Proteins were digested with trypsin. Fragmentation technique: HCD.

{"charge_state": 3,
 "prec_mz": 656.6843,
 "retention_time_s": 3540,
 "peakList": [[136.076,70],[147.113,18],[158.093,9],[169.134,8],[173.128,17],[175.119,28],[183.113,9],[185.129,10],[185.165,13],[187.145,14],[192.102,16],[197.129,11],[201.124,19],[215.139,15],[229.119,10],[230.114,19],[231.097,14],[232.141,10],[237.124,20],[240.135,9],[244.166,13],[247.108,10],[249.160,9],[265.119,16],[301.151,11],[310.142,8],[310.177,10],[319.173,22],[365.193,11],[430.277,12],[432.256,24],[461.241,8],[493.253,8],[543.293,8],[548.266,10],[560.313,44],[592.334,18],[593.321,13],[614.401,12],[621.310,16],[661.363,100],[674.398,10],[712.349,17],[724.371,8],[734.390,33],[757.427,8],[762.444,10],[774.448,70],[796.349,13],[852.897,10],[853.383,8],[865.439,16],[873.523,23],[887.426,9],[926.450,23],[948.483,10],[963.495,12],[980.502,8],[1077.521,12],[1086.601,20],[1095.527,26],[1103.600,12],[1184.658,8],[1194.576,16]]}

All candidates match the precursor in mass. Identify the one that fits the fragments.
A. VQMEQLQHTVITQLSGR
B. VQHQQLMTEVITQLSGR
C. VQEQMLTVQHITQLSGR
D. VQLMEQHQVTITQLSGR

B

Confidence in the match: confident
Peak assignments:
y1 +R	175.119
y2 +G	232.141
y3 +S	319.173
y4 +L	432.256
y5 +Q	560.313
y6 +T	661.363
y7 +I	774.448
y8 +V	873.523
y10 +TE	1103.600
b3 +VQH	365.193
b4 +Q	493.253
b5 +Q	621.310
b6 +L	734.390
b7 +M	865.439
b9 +TE	1095.527
b9 2+	548.266
y1-NH3	158.093
y5-NH3	543.293
y7-NH3	757.427
b9-H2O	1077.521
LS-CO internal	173.128
LS-H2O internal	183.113
IT-CO internal	187.145
IT-H2O internal	197.129
LS internal	201.124
IT internal	215.139
EV internal	229.119
TQ internal	230.114
TE internal	231.097